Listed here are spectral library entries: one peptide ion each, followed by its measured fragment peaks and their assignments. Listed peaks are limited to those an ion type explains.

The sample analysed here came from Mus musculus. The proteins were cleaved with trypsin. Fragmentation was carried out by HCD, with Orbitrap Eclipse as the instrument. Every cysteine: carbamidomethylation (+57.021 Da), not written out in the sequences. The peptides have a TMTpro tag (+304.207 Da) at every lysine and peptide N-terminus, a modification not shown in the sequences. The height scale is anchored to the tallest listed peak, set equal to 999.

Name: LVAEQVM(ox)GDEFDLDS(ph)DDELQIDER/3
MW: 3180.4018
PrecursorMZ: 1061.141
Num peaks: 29
120.081 285 imm. F
175.119 368 y(1)
201.087 113 internal AE
205.064 161 internal M(ox)G
245.076 138 internal DE
286.151 115 y(2)-H2O
304.161 999 y(2)
305.214 474 tag ion
320.091 110 internal M(ox)GD
371.192 86 internal ELQ
418.298 584 b(1)
419.188 477 y(3)
517.367 597 b(2)
532.272 247 y(4)
588.404 431 b(3)
660.331 314 y(5)
717.446 700 b(4)
773.415 296 y(6)
817.512 151 a(5)
845.504 970 b(5)
884.442 168 y(7)-H2O
902.456 223 y(7)
944.572 496 b(6)
1017.485 150 y(8)
1091.609 133 b(7)
1201.527 134 y(10)-H3PO4
1316.558 418 y(11)-H3PO4
1429.648 127 y(12)-H3PO4
1430.652 164 y(12)-H3PO4 isotope
Assignment confidence: 99%

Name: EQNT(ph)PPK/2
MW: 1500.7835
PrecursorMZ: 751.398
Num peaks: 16
305.214 148 tag ion
406.262 47 a(1)
434.257 203 b(1)
451.320 369 y(1)
534.320 27 a(2)
548.373 275 y(2)
562.315 104 b(2)
627.415 53 y(3)-H2O
645.425 999 y(3)
648.364 23 a(3)
676.358 171 b(3)
702.411 364 precursor-H3PO4²⁺
728.462 140 y(4)-H3PO4
759.395 767 b(4)-H3PO4
842.504 31 y(5)-H3PO4
856.444 22 b(5)-H3PO4
Assignment confidence: 99%

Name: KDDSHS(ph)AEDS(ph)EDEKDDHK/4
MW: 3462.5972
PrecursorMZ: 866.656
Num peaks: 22
305.214 367 tag ion
426.775 231 b(2)²⁺
451.320 471 y(1)
484.289 544 b(3)²⁺
527.804 137 b(4)²⁺
588.378 731 y(2)
596.334 214 b(5)²⁺
625.870 130 y(5)²⁺
630.845 351 b(6)-H3PO4²⁺
681.387 121 y(6)-H2O²⁺
690.392 315 y(6)²⁺
703.405 295 y(3)
730.886 98 b(8)-H3PO4²⁺
788.398 164 b(9)-H3PO4²⁺
812.432 81 y(8)²⁺
818.433 84 y(4)
842.161 717 precursor-H3PO4⁴⁺
842.412 999 precursor-H3PO4⁴⁺ isotope
852.544 103 b(2)
895.928 78 y(9)²⁺
904.451 93 y(10)-H3PO4²⁺
967.570 318 b(3)
Assignment confidence: 99%